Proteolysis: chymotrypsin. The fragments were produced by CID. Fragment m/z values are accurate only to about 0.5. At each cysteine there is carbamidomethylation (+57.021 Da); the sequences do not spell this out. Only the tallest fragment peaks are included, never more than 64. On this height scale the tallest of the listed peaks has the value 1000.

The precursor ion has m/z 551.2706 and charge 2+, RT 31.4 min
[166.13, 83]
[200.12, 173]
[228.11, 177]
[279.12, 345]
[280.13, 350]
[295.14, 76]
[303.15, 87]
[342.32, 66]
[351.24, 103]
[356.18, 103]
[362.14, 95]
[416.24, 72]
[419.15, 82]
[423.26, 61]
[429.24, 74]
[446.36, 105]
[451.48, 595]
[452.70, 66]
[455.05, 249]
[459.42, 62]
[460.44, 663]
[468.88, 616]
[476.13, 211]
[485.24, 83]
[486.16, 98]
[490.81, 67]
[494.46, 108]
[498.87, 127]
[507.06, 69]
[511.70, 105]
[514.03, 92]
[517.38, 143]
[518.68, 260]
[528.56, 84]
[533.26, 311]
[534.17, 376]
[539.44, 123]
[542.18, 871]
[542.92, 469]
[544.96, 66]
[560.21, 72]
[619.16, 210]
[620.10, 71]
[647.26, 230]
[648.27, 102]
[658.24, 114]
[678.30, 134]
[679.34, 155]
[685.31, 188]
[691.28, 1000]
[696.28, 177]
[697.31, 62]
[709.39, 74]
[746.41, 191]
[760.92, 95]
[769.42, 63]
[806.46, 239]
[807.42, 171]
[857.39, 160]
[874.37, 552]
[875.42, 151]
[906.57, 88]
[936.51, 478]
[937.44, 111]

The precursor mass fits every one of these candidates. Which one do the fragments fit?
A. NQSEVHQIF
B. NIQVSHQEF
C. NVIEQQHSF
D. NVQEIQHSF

NIQVSHQEF, option B.

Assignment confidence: firm
Explained peaks: 166.13 = y1 | 200.12 = a2 | 228.11 = b2 | 295.14 = y2 | 356.18 = b3 | 423.26 = y3 | 468.88 = b8^2 | 494.46 = y8^2 | 560.21 = y4 | 647.26 = y5 | 648.27 = y5 isotope | 679.34 = b6 | 746.41 = y6 | 857.39 = y7-NH3 | 874.37 = y7 | 875.42 = y7 isotope | 936.51 = b8 | 937.44 = b8 isotope